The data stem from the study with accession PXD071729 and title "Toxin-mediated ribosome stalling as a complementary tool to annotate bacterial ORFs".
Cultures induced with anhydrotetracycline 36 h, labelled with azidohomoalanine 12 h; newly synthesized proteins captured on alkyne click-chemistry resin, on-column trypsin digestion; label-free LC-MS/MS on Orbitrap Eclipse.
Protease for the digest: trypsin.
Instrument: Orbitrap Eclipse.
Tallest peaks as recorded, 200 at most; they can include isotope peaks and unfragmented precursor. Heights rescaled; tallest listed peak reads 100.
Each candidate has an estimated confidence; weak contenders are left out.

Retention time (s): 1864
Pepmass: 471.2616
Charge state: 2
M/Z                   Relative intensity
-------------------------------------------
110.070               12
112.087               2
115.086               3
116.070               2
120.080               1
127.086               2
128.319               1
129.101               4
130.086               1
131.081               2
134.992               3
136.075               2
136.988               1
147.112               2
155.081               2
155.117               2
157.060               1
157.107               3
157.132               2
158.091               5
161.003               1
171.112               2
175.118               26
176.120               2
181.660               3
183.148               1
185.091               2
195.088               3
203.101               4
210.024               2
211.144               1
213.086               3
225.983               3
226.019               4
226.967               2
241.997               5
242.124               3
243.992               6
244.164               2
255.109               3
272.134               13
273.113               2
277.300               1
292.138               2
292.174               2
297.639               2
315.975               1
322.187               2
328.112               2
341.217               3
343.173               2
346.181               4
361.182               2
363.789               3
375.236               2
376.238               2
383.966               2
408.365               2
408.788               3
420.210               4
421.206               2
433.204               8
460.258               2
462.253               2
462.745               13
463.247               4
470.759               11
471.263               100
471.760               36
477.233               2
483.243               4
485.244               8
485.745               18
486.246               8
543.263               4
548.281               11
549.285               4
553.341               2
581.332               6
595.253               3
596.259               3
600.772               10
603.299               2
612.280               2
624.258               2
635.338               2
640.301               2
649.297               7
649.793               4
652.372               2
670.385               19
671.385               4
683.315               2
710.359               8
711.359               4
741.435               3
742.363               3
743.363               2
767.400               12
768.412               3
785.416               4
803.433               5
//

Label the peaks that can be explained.
y(1) (175.118) | y(6) (670.385) | precursor-17^2+ (462.745) | b(2) (272.134) | b(7) (767.400) | b(5) (581.332) | y(1)-17 (158.091) | precursor-17^2+ M+1 (463.247) | y(7) (785.416) | y(6) M+1 (671.385) | y(1)-18 (157.107) | b(2)-17 (255.109) | precursor-18^2+ (462.253) | R-17 immonium (112.087) | a(5) (553.341) | y(1) M+1 (176.120) | y(3) (361.182) | b(6) (652.372) | b(6)-17 (635.338) | y(3)-18 (343.173)

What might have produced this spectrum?
RDPLVADR 0.99

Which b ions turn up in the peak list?
b2, b5, b6 and b7.